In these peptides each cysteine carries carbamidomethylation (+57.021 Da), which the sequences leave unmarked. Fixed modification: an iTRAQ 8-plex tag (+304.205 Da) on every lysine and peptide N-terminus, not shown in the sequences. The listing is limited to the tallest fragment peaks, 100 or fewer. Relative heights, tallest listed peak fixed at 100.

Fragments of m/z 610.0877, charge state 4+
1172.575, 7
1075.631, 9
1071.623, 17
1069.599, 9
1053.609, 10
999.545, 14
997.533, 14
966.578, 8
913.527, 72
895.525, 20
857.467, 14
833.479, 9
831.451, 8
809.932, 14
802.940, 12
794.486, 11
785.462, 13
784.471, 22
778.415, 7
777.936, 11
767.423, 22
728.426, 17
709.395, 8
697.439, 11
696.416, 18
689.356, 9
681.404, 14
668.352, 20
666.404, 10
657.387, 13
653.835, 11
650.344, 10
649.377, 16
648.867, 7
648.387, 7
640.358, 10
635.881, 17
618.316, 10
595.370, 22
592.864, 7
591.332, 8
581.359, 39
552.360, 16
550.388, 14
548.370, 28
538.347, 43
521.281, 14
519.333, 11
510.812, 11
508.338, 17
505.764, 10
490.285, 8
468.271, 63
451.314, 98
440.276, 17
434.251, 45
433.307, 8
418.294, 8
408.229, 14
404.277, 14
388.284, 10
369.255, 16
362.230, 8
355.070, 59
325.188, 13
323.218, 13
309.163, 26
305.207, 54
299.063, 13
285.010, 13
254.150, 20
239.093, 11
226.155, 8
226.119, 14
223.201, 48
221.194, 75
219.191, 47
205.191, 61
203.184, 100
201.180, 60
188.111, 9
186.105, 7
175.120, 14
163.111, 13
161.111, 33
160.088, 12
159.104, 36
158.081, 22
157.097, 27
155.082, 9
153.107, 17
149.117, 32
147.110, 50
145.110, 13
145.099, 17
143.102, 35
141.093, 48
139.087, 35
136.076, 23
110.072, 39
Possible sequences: {"YIFEAEDKHTSGK": "confident"}
Mods: only the fixed ones
Elemental formula: C89[13C]21H173N26[15N]3O32
Calculated mass: 2436.3417 Da
Precursor error: -8.2 ppm
Matched intensity: 18%
Neutral mass: 2436.322 Da
Stretches of unproven order: A5-D7
Annotated peaks: 451.314: y1 | 508.338: y2 | 595.370: y3 | 696.416: y4 | 833.479: y5 | 468.271: b1 | 581.359: b2 | 728.426: b3 | 857.467: b4 | 1172.575: b7 | 802.940: b8++ | 433.307: y1-H2O | 440.276: a1 | 110.072: imm H | 136.076: imm Y

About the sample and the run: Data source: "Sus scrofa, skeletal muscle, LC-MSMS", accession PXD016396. This sample is of Sus scrofa domesticus origin. The sample: run type: fraction series; strain: Duroc x Landrace x Large White crossbred; material: longissimus dorsi skeletal muscle; multiplexed diets: control (1.31% lysine), lysine deficiency (0.83% lysine), lysine rescue, pooled reference; fraction: 10. The proteins underwent trypsin digestion. Peptides were fragmented with HCD and the spectra were recorded on Orbitrap Fusion.